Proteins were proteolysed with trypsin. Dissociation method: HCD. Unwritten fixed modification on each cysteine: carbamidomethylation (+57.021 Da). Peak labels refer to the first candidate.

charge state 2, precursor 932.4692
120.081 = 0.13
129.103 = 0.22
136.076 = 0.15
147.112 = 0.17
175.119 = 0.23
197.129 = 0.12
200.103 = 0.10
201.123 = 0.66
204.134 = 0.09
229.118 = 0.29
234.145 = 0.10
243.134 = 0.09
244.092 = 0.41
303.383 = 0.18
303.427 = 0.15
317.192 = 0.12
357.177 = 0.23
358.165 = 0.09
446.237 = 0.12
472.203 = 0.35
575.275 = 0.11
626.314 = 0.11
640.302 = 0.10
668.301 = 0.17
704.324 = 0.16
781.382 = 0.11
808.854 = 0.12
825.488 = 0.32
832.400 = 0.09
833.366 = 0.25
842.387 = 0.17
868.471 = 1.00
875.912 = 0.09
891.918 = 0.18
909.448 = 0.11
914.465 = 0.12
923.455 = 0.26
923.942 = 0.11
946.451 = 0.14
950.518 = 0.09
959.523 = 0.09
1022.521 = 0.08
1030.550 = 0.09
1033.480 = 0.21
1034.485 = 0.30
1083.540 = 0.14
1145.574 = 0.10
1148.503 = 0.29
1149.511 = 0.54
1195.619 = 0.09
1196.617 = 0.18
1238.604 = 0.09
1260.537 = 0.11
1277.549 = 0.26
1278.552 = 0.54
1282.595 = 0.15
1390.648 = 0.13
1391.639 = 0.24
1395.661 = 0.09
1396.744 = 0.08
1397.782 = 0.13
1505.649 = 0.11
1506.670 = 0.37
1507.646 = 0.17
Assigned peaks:
mz,ion
147.112,y1 +K
234.145,y2 +S
626.314,y6
842.387,y8 +TD
1083.540,y10 +QI
1196.617,y11 +L
832.400,y16++
875.912,y17++ +S
201.123,b2 +IS
668.301,b7
781.382,b8 +L
909.448,b9 +Q
1022.521,b10 +I
1238.604,b12 +TD
129.103,y1-H2O
640.302,a7
923.455,prec-H2O++
923.942,prec-NH3++
120.081,F immonium
Sequence: ISDASGHLQITDTSGFSK
Confidence: probable, 90%
Mods: none
Molecular formula: C79H126N22O30
Matched intensity: 25%
Bonds covered: 9 of 17
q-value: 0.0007
Stretches of unproven order: D3-H7, T11-D12, T13-F16
Probably co-isolated: DIQDLEDSLEEEEAAR/2 at m/z 931.42, with y1 175.119, b2 229.118, y3 317.192, b3 357.177, y4 446.237, b4 472.203, y5 575.275, y6 704.324, y7 833.366, y8 946.451, y9 1033.480, y10 1148.503, y11 1277.549